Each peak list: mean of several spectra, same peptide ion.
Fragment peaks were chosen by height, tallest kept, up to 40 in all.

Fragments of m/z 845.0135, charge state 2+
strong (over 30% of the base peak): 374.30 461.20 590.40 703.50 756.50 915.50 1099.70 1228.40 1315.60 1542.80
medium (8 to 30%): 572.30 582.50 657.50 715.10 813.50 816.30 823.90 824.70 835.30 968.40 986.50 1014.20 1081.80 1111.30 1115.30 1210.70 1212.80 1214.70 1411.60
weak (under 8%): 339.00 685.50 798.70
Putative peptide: TFLLVTVVLLESNIK
Probability correct: 0.99
Alternatives: n/a
Bonds covered: 9 of 14 | Protein's organism: Schizosaccharomyces pombe | Residues whose order the peaks leave open: T1-L4, T6-V7, N13-I14
Peaks accounted for:
374.30 y3
461.20 y4
590.40 y5
703.50 y6
816.30 y7
915.50 y8
1115.30 y10
1214.70 y11
986.50 b9
1099.70 b10
1228.40 b11
1315.60 b12
1542.80 b14
572.30 y5-18
685.50 y6-18
657.50 b6-18
756.50 b7-18
968.40 b9-18
1081.80 b10-18
1210.70 b11-18
1411.60 b13-18

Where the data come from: Taxonomy: Schizosaccharomyces pombe. The peptide ions were fragmented by CID. Low-resolution MS/MS; allow 0.5 m/z on fragment masses.